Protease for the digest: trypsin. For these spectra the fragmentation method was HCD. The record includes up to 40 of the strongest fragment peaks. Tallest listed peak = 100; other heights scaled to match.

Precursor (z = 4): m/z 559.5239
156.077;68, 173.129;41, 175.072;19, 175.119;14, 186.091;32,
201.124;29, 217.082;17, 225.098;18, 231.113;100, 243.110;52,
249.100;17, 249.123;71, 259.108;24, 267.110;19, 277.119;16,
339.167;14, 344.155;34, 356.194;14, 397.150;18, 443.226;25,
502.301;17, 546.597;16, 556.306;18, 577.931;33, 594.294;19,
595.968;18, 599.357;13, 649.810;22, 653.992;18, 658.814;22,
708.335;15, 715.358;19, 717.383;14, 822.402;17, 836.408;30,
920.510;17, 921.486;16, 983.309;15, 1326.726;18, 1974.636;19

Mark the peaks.
156.08 y(1) | 243.11 y(2) | 344.16 y(3) | 443.23 y(4) | 556.31 y(5) | 822.40 y(7) | 921.49 y(8) | 594.29 y(10) 2+ | 658.81 y(11) 2+ | 715.36 y(12) 2+ | 836.41 y(14) 2+ | 277.12 b(2) | 225.10 y(2)-H2O | 649.81 y(11)-H2O 2+ | 259.11 b(2)-H2O | 249.12 a(2) | 173.13 SI-CO internal | 175.07 SS internal | 201.12 SI internal | 249.10 EH-H2O internal | 267.11 EH internal | 356.19 INQ internal

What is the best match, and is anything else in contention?
1. EFSSINQIEHEVEHLVTSH (prob. 0.99)

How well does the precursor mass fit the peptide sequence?
Taking 559.5224 as the calculated m/z, the error equals +2.7 ppm.